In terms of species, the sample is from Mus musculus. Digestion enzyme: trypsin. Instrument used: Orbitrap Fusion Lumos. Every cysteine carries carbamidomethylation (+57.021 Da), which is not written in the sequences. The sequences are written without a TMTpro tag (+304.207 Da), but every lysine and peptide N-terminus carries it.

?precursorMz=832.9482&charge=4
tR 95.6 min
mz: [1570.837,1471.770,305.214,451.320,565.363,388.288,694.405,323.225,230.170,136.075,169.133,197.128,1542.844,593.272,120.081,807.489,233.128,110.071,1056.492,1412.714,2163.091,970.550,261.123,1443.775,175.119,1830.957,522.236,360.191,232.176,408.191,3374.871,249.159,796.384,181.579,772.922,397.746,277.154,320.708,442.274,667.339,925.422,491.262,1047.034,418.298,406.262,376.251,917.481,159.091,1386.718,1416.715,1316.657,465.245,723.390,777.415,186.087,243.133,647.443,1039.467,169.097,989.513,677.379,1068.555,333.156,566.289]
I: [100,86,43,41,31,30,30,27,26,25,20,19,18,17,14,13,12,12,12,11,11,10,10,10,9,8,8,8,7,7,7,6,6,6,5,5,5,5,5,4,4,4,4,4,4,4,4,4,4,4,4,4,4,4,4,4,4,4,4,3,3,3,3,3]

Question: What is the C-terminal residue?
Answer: Lysine, written K.

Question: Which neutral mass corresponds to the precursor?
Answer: The expression (m/z − 1.00728) × 4 evaluates to 3327.764 Da.

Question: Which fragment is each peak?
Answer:
| m/z | ion |
|---|---|
| 451.320 | y(1) |
| 565.363 | y(2) |
| 694.405 | y(3) |
| 807.489 | y(4) |
| 970.550 | y(5) |
| 465.245 | b(1) |
| 566.289 | b(2) |
| 667.339 | b(3) |
| 796.384 | b(4) |
| 925.422 | b(5) |
| 1039.467 | b(6) |
| 1471.770 | b(7) |
| 1570.837 | b(8) |
| 1830.957 | b(10) |
| 989.513 | b(11) 2+ |
| 2163.091 | b(13) |
| 677.379 | y(3)-NH3 |
| 777.415 | b(8)-NH3 2+ |
| 1443.775 | a(7) |
| 1542.844 | a(8) |
| 169.097 | internal AP |
| 169.133 | internal VP-CO |
| 186.087 | internal NA |
| 197.128 | internal VP |
| 233.128 | internal PY-CO |
| 243.133 | internal LE |
| 249.159 | internal YL-CO |
| 261.123 | internal PY |
| 277.154 | internal YL |
| 333.156 | internal FNA |
| 360.191 | internal VPY |
| 408.191 | internal PYF |
| 522.236 | internal PYFN |
| 593.272 | internal PYFNA |
| 120.081 | immonium F |
| 136.075 | immonium Y |
| 305.214 | whole tag |

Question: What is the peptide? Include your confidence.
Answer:
#1 CTTEENKVPYFNAPVYLENK	firm, 99%